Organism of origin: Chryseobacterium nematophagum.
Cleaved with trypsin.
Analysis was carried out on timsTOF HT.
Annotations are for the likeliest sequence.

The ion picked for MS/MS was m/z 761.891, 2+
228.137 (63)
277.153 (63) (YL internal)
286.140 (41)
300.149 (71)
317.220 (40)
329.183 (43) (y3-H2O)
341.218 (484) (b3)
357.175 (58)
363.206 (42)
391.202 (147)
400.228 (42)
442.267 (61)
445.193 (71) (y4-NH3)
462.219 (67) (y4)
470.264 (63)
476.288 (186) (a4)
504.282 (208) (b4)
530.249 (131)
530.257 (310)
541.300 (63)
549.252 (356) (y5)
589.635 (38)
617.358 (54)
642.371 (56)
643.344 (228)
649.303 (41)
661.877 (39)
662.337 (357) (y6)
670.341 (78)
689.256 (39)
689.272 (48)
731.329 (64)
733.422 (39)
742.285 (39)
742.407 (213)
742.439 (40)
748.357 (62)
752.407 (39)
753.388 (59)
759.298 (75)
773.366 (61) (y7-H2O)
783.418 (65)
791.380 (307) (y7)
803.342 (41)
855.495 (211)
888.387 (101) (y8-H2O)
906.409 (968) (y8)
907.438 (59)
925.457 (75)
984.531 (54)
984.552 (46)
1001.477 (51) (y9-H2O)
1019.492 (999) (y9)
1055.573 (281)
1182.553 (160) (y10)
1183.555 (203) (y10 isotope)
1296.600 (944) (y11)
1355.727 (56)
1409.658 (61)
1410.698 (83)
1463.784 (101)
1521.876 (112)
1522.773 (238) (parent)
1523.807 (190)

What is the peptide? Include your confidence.
  IINYLDELSDEAK (confidence 0.99)

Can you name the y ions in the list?
y4, y5, y6, y7, y8, y9, y10 and y11.

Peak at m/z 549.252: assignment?
m/z 549.252 is assigned as y5, that is, the last 5 residues (SDEAK), charge 1+.

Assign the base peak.
The ion y9 accounts for m/z 1019.492: the last 9 residues (LDELSDEAK), charge 1+.